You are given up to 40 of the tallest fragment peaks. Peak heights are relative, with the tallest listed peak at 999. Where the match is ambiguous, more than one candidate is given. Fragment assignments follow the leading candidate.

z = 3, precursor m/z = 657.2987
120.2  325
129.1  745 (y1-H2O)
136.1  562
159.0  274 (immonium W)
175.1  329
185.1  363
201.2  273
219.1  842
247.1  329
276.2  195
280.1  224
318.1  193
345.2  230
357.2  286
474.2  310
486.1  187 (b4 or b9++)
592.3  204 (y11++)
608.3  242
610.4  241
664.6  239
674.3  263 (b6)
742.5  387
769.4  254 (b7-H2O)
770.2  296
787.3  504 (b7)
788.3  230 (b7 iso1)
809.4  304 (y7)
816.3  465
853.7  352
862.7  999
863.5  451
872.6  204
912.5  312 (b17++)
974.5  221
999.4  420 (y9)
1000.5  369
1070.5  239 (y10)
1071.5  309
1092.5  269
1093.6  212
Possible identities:
#1 WDPSGMLLASCSDDMTLK (probable, 90%)
Molecular formula: C83H132N20O29S3; Monoisotopic mass: 1968.8631 Da; Mass error: +5.7 ppm; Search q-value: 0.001; Protein: F-box-like/WD repeat-containing protein TBL1X (Tbl1x, Q9QXE7); Observed mass: 1968.874 Da

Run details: The material is from Mus musculus. Recorded for this sample: strain: TX1072 female embryonic stem cell line or derived clone; material: embryonic stem cell nuclear extract; extract: anti-FLAG immunoprecipitation, on-bead digest. The protein sample was treated with trypsin for digestion. Setup: Orbitrap Fusion, HCD. Expect fragment mass errors of up to 0.5 m/z.